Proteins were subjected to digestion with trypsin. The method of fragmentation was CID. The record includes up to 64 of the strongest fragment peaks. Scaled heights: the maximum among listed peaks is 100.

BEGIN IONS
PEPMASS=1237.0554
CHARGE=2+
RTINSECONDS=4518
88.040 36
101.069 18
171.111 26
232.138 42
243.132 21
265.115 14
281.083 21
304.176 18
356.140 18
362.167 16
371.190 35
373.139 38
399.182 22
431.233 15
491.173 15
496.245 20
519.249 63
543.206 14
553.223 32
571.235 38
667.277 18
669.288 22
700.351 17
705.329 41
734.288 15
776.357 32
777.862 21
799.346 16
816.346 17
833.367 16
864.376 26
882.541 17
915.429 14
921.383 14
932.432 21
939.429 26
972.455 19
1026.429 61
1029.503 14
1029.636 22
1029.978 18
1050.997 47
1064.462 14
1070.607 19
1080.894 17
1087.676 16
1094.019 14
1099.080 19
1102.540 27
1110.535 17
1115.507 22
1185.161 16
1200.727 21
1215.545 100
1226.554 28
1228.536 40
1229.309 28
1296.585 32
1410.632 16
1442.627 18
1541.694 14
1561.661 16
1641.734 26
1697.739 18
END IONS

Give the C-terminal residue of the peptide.
R, that is, arginine.

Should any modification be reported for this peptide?
Yes. To report: carbamylation on K13.

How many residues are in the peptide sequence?
21 residues.

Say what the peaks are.
imm. D at 88.040, y2 at 232.138, internal-PTY at 362.167, b3 at 373.139, y5 at 519.249, b5-H2O at 553.223, b5 at 571.235, y6 at 705.329, b6 at 734.288, y7 at 776.357, b7-NH3 at 816.346, b7 at 833.367, b8 at 932.432, y8 at 939.429, y18(2+) at 1050.997, y9 at 1110.535, y19(2+) at 1115.507, p-NH3(2+) at 1228.536, y11 at 1296.585, y12 at 1410.632, y13 at 1541.694, b14 at 1697.739

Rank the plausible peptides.
1. NEEPTYVVMNGEK[+43.0058]YAWTDAGR	0.90

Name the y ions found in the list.
y2, y5, y6, y7, y8, y9, y11, y12, y13, y18 and y19.